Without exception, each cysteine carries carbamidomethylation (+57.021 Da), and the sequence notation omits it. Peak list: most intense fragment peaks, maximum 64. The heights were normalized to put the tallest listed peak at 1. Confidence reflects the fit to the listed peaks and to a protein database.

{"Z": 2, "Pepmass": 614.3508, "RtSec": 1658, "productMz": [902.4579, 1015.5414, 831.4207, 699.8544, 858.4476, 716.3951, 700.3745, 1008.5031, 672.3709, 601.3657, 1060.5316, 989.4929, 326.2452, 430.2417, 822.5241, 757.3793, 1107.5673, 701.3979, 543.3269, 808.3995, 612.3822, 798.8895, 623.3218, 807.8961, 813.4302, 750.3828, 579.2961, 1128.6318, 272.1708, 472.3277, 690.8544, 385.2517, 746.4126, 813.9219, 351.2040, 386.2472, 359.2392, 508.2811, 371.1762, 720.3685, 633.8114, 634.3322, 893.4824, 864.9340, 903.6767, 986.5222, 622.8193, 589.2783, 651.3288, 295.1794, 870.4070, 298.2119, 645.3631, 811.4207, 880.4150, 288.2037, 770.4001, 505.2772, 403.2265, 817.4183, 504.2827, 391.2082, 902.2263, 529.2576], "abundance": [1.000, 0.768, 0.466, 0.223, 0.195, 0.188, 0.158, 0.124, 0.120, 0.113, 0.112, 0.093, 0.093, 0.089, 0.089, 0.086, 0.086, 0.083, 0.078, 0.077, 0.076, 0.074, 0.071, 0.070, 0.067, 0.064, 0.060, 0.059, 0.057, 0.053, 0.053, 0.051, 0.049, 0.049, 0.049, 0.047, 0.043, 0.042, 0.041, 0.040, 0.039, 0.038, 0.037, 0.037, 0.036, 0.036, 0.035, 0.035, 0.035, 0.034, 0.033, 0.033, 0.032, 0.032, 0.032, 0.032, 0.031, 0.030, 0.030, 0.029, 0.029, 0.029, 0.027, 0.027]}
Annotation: 359.2392 y3 | 472.3277 y4 | 601.3657 y5 | 716.3951 y6 | 831.4207 y7 | 902.4579 y8 | 1015.5414 y9 | 508.2811 y9++ | 1128.6318 y10 | 326.2452 b3 | 298.2119 int. LIA
Matches:
#1 VLIADDELLAR (prob. 99%)
Modified residues: none
Precursor error: -0.0 ppm
Explained intensity: 47%
Bond coverage: 8 of 10
Taxon: Myxococcus xanthus

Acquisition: The sample is from Myxococcus xanthus DK 1622. Experimental condition: strain: DK1622 background; material: cells. Enzyme used for proteolysis: trypsin. Fragment spectra were generated by HCD and measured on Orbitrap Exploris 480.